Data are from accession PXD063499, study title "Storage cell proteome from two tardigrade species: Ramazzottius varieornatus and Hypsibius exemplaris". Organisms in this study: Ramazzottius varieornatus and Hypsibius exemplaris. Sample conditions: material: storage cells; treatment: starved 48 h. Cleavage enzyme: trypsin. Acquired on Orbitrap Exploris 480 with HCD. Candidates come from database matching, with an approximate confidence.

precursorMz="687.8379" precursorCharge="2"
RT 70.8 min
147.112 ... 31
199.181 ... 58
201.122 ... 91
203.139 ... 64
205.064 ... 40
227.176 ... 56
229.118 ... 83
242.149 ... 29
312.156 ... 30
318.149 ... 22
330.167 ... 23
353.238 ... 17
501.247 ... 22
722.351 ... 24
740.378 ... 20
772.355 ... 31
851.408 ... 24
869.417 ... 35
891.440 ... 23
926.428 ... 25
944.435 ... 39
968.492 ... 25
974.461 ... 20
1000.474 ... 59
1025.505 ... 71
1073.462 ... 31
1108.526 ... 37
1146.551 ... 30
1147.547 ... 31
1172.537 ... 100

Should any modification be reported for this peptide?
Yes, namely oxidation on M11.

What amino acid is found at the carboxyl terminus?
A = alanine.

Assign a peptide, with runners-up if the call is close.
VETAPHSFVGM[Oxidation]LA
Confidence: confident
Close rivals: none found

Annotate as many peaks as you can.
[(201.122, "a2"), (203.139, "y2"), (205.064, "internal-GM[Oxidation]"), (229.118, "b2"), (312.156, "b3-H2O"), (318.149, "internal-GM[Oxidation]L"), (330.167, "b3"), (722.351, "b7"), (740.378, "y7"), (851.408, "b8-H2O"), (869.417, "b8"), (968.492, "b9"), (974.461, "y9"), (1025.505, "b10"), (1146.551, "y11"), (1147.547, "y11 isotope"), (1172.537, "b11")]

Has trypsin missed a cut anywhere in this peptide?
None.

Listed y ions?
y2, y7, y9 and y11.

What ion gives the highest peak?
The peak at m/z 1172.537 is b11: the first 11 residues (VETAPHSFVGM), charge 1+.